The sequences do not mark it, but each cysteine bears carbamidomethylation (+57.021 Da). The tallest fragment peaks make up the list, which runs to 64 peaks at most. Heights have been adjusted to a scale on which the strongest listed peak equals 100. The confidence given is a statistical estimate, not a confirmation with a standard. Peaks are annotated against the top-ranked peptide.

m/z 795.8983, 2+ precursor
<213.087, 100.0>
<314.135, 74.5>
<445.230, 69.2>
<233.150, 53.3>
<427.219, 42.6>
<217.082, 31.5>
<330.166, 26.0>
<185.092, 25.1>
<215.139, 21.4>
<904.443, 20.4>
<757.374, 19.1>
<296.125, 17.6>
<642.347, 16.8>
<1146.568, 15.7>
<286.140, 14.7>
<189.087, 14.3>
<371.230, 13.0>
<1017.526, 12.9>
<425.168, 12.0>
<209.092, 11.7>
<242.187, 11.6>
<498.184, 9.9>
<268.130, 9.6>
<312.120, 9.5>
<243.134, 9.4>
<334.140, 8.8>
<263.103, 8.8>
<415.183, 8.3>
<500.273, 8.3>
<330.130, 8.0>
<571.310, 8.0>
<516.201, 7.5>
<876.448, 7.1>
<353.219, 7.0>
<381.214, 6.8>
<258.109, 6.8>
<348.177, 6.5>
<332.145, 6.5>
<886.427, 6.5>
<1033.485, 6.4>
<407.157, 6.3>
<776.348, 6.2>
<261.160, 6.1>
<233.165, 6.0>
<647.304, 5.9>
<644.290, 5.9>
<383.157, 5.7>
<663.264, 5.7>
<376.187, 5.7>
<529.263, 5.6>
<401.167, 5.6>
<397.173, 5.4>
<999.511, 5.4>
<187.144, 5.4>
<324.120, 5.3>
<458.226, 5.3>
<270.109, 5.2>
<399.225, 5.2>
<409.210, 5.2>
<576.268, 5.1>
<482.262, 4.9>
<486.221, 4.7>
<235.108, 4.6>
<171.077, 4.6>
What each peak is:
ion	m/z
y2	233.150
y3	348.177
y4	445.230
b2	242.187
b3	371.230
b4	500.273
b5	571.310
b6	642.347
b7	757.374
b8	904.443
b9	1017.526
b10	1146.568
y2-H2O	215.139
y3-H2O	330.166
y4-H2O	427.219
b3-H2O	353.219
b4-H2O	482.262
b8-H2O	886.427
b9-H2O	999.511
a8	876.448
int(PD-CO)	185.092
int(DT-CO)	189.087
int(PD)	213.087
int(DT)	217.082
int(FL-CO)	233.165
int(DF-CO)	235.108
int(LE)	243.134
int(AAD)	258.109
int(FL)	261.160
int(DF)	263.103
int(PDT-H2O)	296.125
int(EEA-H2O)	312.120
int(PDT)	314.135
int(EEA)	330.130
int(ADF)	334.140
int(DFL)	376.187
int(EEAA)	401.167
int(KEEA)	458.226
Leading candidate: LKEEAADFLEPDTL
Conf.: 99%
PTMs: none | Error: -0.3 ppm | Matched intensity: 80% | Bonds covered: 11 of 13 | Organism: Caenorhabditis elegans | Order not fixed by the main ion series: L1-K2, T13-L14

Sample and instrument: The sample was prepared from Caenorhabditis elegans. Sample conditions: strain: syp-4::ha(ie29); gfp::cosa-1(meIs8); genotype: HA-tagged SYP-4, GFP-tagged COSA-1; material: meiotic nuclei from germline; time: young adult (48 hours after L1); medium: peptone-enriched nematode growth medium with E. coli OP50; treatment: bait: anti-HA antibody (SYP-4::HA); extract: anti-HA immunoprecipitation, in-gel digestion. Proteolysis: chymotrypsin.